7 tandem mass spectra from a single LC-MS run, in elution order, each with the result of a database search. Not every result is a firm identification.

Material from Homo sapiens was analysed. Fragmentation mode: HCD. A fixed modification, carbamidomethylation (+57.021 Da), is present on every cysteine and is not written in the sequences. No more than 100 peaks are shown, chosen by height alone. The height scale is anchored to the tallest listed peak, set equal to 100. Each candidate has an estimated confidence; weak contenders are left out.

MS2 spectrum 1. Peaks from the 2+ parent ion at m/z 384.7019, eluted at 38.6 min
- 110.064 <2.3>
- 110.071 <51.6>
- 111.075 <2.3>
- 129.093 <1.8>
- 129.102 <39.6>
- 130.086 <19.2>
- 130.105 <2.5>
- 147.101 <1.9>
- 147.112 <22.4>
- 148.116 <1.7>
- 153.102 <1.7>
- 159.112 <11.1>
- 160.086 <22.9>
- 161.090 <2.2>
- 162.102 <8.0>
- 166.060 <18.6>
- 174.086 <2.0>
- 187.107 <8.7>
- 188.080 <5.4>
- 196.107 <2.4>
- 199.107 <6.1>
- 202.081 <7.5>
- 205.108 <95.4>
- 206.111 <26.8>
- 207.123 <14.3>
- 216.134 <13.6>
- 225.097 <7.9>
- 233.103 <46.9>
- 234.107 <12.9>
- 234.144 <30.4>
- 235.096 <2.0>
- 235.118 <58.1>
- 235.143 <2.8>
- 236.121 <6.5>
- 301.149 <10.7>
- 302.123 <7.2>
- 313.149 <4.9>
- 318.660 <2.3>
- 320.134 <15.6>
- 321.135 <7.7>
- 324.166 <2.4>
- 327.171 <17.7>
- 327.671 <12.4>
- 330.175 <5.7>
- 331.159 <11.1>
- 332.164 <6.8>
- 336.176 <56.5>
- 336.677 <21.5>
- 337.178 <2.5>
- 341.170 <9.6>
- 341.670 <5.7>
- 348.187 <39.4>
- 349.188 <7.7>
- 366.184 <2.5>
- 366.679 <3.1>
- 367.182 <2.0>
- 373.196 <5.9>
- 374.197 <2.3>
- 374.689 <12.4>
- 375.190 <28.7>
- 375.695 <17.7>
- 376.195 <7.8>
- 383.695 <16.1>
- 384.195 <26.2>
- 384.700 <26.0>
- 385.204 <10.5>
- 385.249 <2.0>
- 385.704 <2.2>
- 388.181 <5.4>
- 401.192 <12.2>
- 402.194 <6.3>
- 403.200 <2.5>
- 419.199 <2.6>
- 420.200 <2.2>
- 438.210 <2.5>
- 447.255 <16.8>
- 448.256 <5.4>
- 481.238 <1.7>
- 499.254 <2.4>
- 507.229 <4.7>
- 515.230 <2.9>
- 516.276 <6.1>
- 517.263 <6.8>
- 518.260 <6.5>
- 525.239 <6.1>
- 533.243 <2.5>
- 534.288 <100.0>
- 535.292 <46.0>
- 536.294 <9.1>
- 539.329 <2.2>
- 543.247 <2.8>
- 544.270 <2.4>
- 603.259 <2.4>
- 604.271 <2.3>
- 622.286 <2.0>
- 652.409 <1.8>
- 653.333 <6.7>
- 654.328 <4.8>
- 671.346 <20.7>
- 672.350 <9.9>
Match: PHSVNSK (99%)
Taxon: Homo sapiens | Precursor neutral mass: 767.389 Da | Stretches of unproven order: none
Peak assignments:
mz,ion
147.11,y_1+
234.14,y_2+
348.19,y_3+
447.26,y_4+
534.29,y_5+
671.35,y_6+
336.18,y_6++
235.12,b_2+
129.10,y_1-H2O+
130.09,y_1-NH3+
216.13,y_2-H2O+
330.18,y_3-H2O+
331.16,y_3-NH3+
516.28,y_5-H2O+
517.26,y_5-NH3+
653.33,y_6-H2O+
327.17,y_6-H2O++
207.12,a_2+
384.70,p++
159.11,int SV-CO
174.09,int NS-CO
187.11,int SV
202.08,int NS
225.10,int HS
301.15,int SVN
324.17,int HSV
388.18,int SVNS
438.21,int HSVN
110.07,immonium H
111.08,immonium H iso1
130.11,y_1-H2O+ iso1
148.12,y_1+ iso1
236.12,b_2+ iso1
327.67,y_6-H2O++ iso1
336.68,y_6++ iso1
337.18,y_6++ iso2
349.19,y_3+ iso1
385.20,p++ iso1
385.70,p++ iso2
448.26,y_4+ iso1
535.29,y_5+ iso1
536.29,y_5+ iso2
672.35,y_6+ iso1

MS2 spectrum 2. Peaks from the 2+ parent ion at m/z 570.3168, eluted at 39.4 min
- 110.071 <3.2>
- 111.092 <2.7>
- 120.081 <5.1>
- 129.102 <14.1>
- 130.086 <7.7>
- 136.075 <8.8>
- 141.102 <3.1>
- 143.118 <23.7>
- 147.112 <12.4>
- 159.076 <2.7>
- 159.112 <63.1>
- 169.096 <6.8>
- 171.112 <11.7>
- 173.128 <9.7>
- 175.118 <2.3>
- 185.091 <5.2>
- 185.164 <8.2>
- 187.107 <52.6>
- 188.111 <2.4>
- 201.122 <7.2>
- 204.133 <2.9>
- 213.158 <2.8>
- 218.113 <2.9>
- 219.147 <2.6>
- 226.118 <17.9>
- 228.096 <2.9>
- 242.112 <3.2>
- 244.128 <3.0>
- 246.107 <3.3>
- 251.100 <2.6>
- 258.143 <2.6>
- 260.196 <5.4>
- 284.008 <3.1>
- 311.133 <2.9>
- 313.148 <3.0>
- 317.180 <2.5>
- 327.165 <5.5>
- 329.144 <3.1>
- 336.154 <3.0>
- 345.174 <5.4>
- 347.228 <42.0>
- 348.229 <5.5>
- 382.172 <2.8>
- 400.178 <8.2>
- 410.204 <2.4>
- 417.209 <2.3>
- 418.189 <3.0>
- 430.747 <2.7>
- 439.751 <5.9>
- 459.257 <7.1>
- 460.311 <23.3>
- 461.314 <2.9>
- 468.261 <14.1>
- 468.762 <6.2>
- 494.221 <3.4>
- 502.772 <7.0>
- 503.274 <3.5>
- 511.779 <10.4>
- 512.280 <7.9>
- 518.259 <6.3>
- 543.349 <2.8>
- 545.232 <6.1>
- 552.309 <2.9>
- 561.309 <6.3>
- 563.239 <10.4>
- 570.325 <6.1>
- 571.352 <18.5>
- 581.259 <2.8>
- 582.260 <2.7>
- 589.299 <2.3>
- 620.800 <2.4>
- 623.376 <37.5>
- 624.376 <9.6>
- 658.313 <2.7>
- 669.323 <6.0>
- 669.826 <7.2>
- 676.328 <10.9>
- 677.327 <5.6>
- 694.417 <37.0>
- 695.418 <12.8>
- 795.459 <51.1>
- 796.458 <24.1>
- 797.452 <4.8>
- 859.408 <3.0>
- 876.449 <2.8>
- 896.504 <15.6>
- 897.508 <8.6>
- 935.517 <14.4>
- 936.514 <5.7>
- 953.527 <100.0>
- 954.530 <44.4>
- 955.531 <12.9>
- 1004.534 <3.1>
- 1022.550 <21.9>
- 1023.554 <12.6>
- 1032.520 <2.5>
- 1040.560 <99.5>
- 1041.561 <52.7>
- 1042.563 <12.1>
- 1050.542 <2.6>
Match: VSGTTAYISLK (99%)
Taxon: Homo sapiens | Precursor neutral mass: 1138.619 Da | Stretches of unproven order: none
Peak assignments:
mz,ion
147.11,y_1+
260.20,y_2+
347.23,y_3+
460.31,y_4+
623.38,y_5+
694.42,y_6+
795.46,y_7+
896.50,y_8+
953.53,y_9+
1040.56,y_10+
187.11,b_2+
244.13,b_3+
345.17,b_4+
129.10,y_1-H2O+
130.09,y_1-NH3+
439.75,y_8-H2O++
935.52,y_9-H2O+
468.26,y_9-H2O++
1022.55,y_10-H2O+
511.78,y_10-H2O++
169.10,b_2-H2O+
226.12,b_3-H2O+
327.17,b_4-H2O+
159.11,a_2+
317.18,a_4+
561.31,p-H2O++
159.08,int GT
173.13,int IS-CO
201.12,int IS
228.10,int SGT-H2O
246.11,int SGT
336.15,int TAY
136.08,immonium Y
188.11,b_2+ iso1
348.23,y_3+ iso1
461.31,y_4+ iso1
468.76,y_9-H2O++ iso1
512.28,y_10-H2O++ iso1
624.38,y_5+ iso1
695.42,y_6+ iso1
796.46,y_7+ iso1
897.51,y_8+ iso1
936.51,y_9-H2O+ iso1
954.53,y_9+ iso1
955.53,y_9+ iso2
1023.55,y_10-H2O+ iso1
1041.56,y_10+ iso1
1042.56,y_10+ iso2

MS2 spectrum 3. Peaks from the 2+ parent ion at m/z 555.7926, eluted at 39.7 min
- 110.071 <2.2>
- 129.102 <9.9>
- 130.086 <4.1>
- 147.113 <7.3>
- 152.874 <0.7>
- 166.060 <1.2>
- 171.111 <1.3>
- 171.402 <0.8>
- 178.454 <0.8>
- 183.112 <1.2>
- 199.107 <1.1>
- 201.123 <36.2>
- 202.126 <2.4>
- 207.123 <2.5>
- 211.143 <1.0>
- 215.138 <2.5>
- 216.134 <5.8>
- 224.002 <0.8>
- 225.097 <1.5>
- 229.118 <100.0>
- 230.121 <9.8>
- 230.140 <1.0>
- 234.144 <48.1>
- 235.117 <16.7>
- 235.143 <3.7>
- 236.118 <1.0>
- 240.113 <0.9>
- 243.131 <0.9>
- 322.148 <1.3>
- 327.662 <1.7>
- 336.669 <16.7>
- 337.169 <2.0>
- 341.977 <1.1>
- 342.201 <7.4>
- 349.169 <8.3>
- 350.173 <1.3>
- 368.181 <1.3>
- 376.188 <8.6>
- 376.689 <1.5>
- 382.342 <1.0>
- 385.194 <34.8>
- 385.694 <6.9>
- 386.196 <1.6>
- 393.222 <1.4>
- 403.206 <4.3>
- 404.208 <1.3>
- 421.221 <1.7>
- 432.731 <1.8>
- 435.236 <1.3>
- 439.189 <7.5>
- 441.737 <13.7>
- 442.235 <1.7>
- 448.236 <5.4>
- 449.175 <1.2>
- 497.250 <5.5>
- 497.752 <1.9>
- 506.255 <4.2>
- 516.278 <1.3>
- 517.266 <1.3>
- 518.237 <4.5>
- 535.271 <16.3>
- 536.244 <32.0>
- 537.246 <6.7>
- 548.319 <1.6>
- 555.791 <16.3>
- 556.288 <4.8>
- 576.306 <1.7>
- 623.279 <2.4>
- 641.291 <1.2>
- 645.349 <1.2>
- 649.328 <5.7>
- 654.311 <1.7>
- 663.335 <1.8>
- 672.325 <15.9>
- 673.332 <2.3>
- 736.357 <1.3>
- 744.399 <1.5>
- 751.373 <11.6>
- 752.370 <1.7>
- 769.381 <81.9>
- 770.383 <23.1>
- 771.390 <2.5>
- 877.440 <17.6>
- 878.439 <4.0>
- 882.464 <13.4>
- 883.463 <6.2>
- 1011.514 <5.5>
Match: VELPHSVN(+0.98)SK (99%)
Taxon: Homo sapiens | Precursor neutral mass: 1109.571 Da | Stretches of unproven order: none
Peak assignments:
mz,ion
147.11,y_1+
234.14,y_2+
349.17,y_3+
448.24,y_4+
535.27,y_5+
672.33,y_6+
336.67,y_6++
769.38,y_7+
385.19,y_7++
882.46,y_8+
441.74,y_8++
1011.51,y_9+
506.26,y_9++
229.12,b_2+
342.20,b_3+
576.31,b_5+
663.34,b_6+
877.44,b_8+
129.10,y_1-H2O+
130.09,y_1-NH3+
216.13,y_2-H2O+
517.27,y_5-H2O+
518.24,y_5-NH3+
654.31,y_6-H2O+
327.66,y_6-H2O++
751.37,y_7-H2O+
376.19,y_7-H2O++
432.73,y_8-H2O++
497.25,y_9-H2O++
744.40,b_7-H2O+
201.12,a_2+
548.32,a_5+
555.79,p++
207.12,int PH-CO
211.14,int LP
215.14,int EL-CO
225.10,int HS
235.12,int PH
243.13,int EL
322.15,int PHS
421.22,int PHSV
435.24,int LPHS
439.19,int HSVN(+0.98)
536.24,int PHSVN(+0.98)
623.28,int PHSVN(+0.98)S
110.07,immonium H
202.13,a_2+ iso1
230.12,b_2+ iso1
337.17,y_6++ iso1
350.17,y_3+ iso1
376.69,y_7-H2O++ iso1
385.69,y_7++ iso1
386.20,y_7++ iso2
442.24,y_8++ iso1
497.75,y_9-H2O++ iso1
537.25,int PHSVN(+0.98) iso1
556.29,p++ iso1
673.33,y_6+ iso1
752.37,y_7-H2O+ iso1
770.38,y_7+ iso1
771.39,y_7+ iso2
878.44,b_8+ iso1
883.46,y_8+ iso1

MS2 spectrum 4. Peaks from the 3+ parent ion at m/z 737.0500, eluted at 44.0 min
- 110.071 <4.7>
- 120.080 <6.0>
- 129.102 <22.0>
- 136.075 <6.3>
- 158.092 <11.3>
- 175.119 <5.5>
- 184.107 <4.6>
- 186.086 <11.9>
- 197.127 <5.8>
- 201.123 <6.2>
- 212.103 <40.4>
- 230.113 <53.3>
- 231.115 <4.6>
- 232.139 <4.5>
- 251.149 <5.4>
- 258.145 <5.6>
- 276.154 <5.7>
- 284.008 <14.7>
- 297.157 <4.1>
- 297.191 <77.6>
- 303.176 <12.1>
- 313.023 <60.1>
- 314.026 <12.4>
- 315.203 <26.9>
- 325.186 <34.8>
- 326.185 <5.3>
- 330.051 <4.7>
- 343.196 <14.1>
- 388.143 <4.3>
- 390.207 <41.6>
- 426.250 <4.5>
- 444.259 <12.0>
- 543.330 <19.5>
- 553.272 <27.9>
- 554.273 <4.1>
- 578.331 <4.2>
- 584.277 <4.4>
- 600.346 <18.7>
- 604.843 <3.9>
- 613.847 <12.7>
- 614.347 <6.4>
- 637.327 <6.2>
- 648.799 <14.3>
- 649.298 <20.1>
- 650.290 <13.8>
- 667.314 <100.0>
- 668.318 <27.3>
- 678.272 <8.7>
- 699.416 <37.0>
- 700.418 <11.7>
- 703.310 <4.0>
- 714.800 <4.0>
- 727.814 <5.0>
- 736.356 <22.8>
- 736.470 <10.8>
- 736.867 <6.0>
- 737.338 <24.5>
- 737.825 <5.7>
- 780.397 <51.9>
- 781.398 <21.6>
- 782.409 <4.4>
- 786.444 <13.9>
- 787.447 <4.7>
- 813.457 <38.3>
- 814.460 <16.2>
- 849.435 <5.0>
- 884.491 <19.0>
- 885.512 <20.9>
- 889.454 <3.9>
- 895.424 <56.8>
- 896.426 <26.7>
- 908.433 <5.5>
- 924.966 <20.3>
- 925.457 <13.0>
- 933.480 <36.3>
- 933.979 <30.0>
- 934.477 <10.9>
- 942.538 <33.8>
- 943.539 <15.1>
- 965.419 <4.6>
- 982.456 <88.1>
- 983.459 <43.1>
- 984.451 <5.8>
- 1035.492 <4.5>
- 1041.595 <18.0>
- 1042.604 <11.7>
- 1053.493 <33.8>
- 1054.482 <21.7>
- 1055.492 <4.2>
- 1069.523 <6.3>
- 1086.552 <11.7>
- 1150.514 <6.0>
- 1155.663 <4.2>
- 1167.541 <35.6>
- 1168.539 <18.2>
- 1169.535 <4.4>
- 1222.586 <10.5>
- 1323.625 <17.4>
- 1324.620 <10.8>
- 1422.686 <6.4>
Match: LVRNRFVGVNASDINYSAGR selected as M+1 (80%); or LVRN(+0.98)RFVGVNASDINYSAGR (5%)
Taxon: Homo sapiens | Precursor neutral mass: 2208.128 Da (M+1 peak)
Peak assignments (top candidate):
mz,ion
175.12,y_1+
232.14,y_2+
303.18,y_3+
390.21,y_4+
553.27,y_5+
667.31,y_6+
780.40,y_7+
895.42,y_8+
982.46,y_9+
1053.49,y_10+
1167.54,y_11+
584.28,y_11++
1323.63,y_13+
1422.69,y_14+
1155.66,b_10+
158.09,y_1-NH3+
649.30,y_6-H2O+
650.29,y_6-NH3+
1150.51,y_11-NH3+
388.14,int NASD
120.08,immonium F
136.08,immonium Y
554.27,y_5+ iso1
668.32,y_6+ iso1
781.40,y_7+ iso1
896.43,y_8+ iso1
983.46,y_9+ iso1
1168.54,y_11+ iso1
1169.54,y_11+ iso2
1324.62,y_13+ iso1

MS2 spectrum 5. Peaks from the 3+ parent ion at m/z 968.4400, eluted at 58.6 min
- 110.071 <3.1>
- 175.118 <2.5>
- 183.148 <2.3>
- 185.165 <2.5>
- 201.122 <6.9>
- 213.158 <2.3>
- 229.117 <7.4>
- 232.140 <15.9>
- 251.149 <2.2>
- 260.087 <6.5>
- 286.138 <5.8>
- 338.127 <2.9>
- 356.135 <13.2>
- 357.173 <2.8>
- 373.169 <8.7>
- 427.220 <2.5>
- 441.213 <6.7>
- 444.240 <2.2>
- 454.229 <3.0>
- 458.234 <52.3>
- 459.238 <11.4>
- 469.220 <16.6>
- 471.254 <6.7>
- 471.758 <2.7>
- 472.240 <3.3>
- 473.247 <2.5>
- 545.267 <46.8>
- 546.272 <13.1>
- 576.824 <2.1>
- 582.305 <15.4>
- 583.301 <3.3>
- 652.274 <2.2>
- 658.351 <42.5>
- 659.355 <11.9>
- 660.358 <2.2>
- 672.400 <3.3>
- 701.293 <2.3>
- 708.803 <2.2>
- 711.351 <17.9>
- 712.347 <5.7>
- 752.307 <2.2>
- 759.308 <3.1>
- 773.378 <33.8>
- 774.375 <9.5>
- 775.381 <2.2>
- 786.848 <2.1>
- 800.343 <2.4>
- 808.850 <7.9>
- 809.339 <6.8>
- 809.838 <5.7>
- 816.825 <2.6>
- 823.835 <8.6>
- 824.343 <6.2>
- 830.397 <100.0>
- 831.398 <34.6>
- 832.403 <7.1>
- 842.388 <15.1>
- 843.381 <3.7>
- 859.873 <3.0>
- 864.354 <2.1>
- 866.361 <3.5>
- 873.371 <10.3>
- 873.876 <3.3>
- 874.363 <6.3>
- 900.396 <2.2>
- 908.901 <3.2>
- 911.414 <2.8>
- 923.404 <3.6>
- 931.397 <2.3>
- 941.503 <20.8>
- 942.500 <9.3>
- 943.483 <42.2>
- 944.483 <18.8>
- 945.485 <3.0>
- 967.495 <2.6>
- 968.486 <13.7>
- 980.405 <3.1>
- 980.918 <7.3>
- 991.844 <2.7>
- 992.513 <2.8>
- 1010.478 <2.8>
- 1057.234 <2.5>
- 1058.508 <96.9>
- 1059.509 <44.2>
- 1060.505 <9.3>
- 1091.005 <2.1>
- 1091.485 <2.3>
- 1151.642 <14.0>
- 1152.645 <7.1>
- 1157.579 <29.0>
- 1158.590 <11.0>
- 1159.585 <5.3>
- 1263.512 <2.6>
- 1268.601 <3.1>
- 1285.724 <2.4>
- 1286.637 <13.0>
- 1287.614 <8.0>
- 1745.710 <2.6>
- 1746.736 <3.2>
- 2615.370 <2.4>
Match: SHLLEM(+15.99)CVSGDLVCEVDLGDLSPEGR (95%)
Taxon: Homo sapiens | Precursor neutral mass: 2902.298 Da | Stretches of unproven order: S1-C14, P23-E24
Peak assignments:
mz,ion
175.12,y_1+
232.14,y_2+
458.23,y_4+
545.27,y_5+
658.35,y_6+
773.38,y_7+
830.40,y_8+
943.48,y_9+
472.24,y_9++
1058.51,y_10+
1157.58,y_11+
1286.64,y_12+
1746.74,b_15+
923.40,b_16++
980.92,b_17++
441.21,y_4-NH3+
1268.60,y_12-H2O+
800.34,b_14-H2O++
185.17,int LV-CO
201.12,int LS
213.16,int LV
229.12,int DL
251.15,int HL
260.09,int SGD
286.14,int GDL
373.17,int SGDL
427.22,int LSPE
110.07,immonium H
459.24,y_4+ iso1
546.27,y_5+ iso1
659.36,y_6+ iso1
660.36,y_6+ iso2
831.40,y_8+ iso1
832.40,y_8+ iso2
944.48,y_9+ iso1
945.49,y_9+ iso2
1059.51,y_10+ iso1
1060.51,y_10+ iso2
1158.59,y_11+ iso1
1159.59,y_11+ iso2

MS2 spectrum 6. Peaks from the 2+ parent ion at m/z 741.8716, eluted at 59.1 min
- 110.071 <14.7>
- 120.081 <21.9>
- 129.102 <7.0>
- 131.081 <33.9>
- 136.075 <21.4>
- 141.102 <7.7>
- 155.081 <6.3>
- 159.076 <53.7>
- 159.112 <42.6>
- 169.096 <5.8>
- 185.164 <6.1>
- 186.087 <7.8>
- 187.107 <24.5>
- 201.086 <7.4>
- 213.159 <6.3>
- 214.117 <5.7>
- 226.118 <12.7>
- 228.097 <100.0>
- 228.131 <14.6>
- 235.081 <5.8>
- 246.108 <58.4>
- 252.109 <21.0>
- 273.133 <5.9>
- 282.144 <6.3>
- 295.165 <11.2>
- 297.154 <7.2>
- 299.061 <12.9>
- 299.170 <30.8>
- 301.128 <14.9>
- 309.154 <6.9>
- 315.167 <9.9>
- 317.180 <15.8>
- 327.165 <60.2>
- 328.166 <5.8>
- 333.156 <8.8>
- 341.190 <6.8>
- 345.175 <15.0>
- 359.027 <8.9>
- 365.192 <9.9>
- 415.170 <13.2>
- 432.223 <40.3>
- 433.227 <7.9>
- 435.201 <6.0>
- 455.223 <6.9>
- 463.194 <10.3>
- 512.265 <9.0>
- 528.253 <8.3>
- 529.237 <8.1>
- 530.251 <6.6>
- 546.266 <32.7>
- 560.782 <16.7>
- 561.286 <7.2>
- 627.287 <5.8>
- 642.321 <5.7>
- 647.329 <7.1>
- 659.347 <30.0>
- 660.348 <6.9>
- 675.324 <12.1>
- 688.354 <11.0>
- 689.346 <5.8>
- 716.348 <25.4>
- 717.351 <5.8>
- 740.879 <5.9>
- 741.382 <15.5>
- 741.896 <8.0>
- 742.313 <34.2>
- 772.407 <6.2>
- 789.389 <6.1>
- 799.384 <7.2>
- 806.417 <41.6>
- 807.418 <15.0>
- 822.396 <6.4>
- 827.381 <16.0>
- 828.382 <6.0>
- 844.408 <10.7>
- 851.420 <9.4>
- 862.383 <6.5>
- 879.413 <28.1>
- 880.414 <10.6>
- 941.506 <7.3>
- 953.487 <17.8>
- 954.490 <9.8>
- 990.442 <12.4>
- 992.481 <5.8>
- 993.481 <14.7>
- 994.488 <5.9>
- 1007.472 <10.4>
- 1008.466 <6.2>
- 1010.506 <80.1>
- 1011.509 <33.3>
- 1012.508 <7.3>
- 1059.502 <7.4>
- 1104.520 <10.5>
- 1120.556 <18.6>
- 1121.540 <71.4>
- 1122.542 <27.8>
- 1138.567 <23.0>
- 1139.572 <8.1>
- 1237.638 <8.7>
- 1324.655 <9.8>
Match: SASVQGFFLNHYL (99%)
Taxon: Homo sapiens | Precursor neutral mass: 1481.729 Da | Stretches of unproven order: S1-A2, Y12-L13
Peak assignments:
mz,ion
295.17,y_2+
432.22,y_3+
546.27,y_4+
659.35,y_5+
806.42,y_6+
953.49,y_7+
1010.51,y_8+
1138.57,y_9+
1237.64,y_10+
1324.66,y_11+
159.08,b_2+
246.11,b_3+
345.18,b_4+
530.25,b_6+
528.25,y_4-H2O+
529.24,y_4-NH3+
642.32,y_5-NH3+
789.39,y_6-NH3+
993.48,y_8-NH3+
1121.54,y_9-NH3+
689.35,y_12-H2O++
228.10,b_3-H2O+
327.17,b_4-H2O+
455.22,b_5-H2O+
131.08,a_2+
317.18,a_4+
159.11,int SV-CO
169.10,int SV-H2O
186.09,int QG
187.11,int SV
252.11,int NH
273.13,int HY-CO
297.15,int SVQ-H2O
301.13,int HY
315.17,int SVQ
333.16,int QGF
365.19,int LNH
415.17,int NHY
110.07,immonium H
120.08,immonium F
136.08,immonium Y
328.17,b_4-H2O+ iso1
433.23,y_3+ iso1
660.35,y_5+ iso1
807.42,y_6+ iso1
954.49,y_7+ iso1
994.49,y_8-NH3+ iso1
1011.51,y_8+ iso1
1012.51,y_8+ iso2
1122.54,y_9-NH3+ iso1
1139.57,y_9+ iso1

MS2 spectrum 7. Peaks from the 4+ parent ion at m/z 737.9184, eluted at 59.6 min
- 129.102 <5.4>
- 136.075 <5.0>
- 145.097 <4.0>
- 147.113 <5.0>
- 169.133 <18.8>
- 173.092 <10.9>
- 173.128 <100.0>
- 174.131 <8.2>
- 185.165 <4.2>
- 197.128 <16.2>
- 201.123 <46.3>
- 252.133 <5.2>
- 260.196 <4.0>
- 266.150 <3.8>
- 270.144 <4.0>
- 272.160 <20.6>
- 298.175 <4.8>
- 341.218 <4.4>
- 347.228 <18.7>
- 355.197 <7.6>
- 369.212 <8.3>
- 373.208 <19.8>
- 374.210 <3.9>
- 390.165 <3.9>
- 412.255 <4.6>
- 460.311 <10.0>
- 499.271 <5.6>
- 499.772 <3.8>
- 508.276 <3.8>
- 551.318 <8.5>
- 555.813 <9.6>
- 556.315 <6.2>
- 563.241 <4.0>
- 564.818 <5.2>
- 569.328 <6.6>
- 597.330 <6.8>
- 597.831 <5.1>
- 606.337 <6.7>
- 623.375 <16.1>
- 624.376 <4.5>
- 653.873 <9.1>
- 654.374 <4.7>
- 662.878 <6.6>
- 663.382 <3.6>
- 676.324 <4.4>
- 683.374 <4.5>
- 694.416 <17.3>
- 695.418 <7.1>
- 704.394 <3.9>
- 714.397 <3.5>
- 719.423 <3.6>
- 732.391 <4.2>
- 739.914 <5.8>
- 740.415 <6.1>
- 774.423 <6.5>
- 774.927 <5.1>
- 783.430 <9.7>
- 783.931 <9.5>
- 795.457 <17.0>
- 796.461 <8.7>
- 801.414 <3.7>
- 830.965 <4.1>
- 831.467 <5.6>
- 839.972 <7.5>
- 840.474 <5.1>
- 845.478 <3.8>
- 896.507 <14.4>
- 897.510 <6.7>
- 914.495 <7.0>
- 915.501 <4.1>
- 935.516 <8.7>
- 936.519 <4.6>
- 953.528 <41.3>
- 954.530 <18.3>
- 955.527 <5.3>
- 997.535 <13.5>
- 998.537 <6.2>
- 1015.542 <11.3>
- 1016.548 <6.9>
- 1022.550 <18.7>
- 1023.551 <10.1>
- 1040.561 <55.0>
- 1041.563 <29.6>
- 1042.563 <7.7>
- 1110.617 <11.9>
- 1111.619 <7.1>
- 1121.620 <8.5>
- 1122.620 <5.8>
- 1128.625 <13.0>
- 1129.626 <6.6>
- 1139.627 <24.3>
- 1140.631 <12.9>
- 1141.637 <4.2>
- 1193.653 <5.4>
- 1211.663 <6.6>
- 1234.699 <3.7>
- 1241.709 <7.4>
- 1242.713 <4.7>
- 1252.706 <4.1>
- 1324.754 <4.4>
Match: SIATPVPSVKPEYLTLLVSGTTAYISLK (99%)
Taxon: Homo sapiens | Precursor neutral mass: 2947.644 Da | Stretches of unproven order: S1-I2, P5-V6, P7-L16
Peak assignments:
mz,ion
147.11,y_1+
260.20,y_2+
347.23,y_3+
460.31,y_4+
623.38,y_5+
694.42,y_6+
795.46,y_7+
896.51,y_8+
953.53,y_9+
1040.56,y_10+
1139.63,y_11+
1252.71,y_12+
201.12,b_2+
272.16,b_3+
373.21,b_4+
569.33,b_6+
129.10,y_1-H2O+
935.52,y_9-H2O+
1022.55,y_10-H2O+
1121.62,y_11-H2O+
1234.70,y_12-H2O+
355.20,b_4-H2O+
551.32,b_6-H2O+
783.43,b_15-H2O++
839.97,b_16-H2O++
173.13,a_2+
145.10,int AT-CO
169.13,int PV-CO
173.09,int AT
197.13,int PV
252.13,int ATP-H2O
270.14,int ATP
298.18,int TPV
369.21,int ATPV
390.17,int PEY
412.26,int PSVK
136.08,immonium Y
174.13,a_2+ iso1
374.21,b_4+ iso1
624.38,y_5+ iso1
695.42,y_6+ iso1
783.93,b_15-H2O++ iso1
796.46,y_7+ iso1
840.47,b_16-H2O++ iso1
897.51,y_8+ iso1
936.52,y_9-H2O+ iso1
954.53,y_9+ iso1
955.53,y_9+ iso2
1023.55,y_10-H2O+ iso1
1041.56,y_10+ iso1
1042.56,y_10+ iso2
1122.62,y_11-H2O+ iso1
1140.63,y_11+ iso1
1141.64,y_11+ iso2